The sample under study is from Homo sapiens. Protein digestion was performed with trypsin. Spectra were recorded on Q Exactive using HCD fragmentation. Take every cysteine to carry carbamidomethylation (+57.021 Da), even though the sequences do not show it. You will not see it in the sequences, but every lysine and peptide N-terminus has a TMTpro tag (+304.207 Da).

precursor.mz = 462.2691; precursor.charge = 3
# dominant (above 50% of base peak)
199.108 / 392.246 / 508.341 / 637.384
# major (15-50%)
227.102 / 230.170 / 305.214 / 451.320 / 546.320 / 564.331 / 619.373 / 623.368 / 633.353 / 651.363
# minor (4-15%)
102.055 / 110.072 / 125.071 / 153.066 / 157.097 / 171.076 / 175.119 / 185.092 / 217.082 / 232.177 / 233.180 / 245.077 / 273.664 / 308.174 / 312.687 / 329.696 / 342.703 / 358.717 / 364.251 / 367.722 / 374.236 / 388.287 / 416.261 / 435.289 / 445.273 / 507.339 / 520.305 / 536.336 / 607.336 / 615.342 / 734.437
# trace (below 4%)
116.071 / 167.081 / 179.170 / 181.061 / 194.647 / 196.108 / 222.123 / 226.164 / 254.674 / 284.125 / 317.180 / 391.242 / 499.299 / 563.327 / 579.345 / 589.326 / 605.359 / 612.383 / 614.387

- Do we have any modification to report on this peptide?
  No reportable modification.

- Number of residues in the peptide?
  It contains 8 residues.

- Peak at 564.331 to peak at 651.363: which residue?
  Between the peaks lies a gap of 87.032, matching serine (S), for which the residue mass is 87.032.

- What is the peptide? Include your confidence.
  SATSPEGK
Confidence in the match: confident
Other candidates: none found

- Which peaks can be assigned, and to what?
  451.320 -> y1, 226.164 -> y1++, 508.341 -> y2, 254.674 -> y2++, 637.384 -> y3, 734.437 -> y4, 367.722 -> y4++, 308.174 -> y6+++, 392.246 -> b1, 564.331 -> b3, 651.363 -> b4, 619.373 -> y3-H2O, 358.717 -> y4-H2O++, 445.273 -> b2-H2O, 546.320 -> b3-H2O, 633.353 -> b4-H2O, 364.251 -> a1, 435.289 -> a2, 536.336 -> a3, 623.368 -> a4, 157.097 -> internal SP-CO, 167.081 -> internal SP-H2O, 185.092 -> internal SP, 199.108 -> internal PE-CO, 227.102 -> internal PE, 284.125 -> internal PEG, 102.055 -> imm(E), 305.214 -> cleaved tag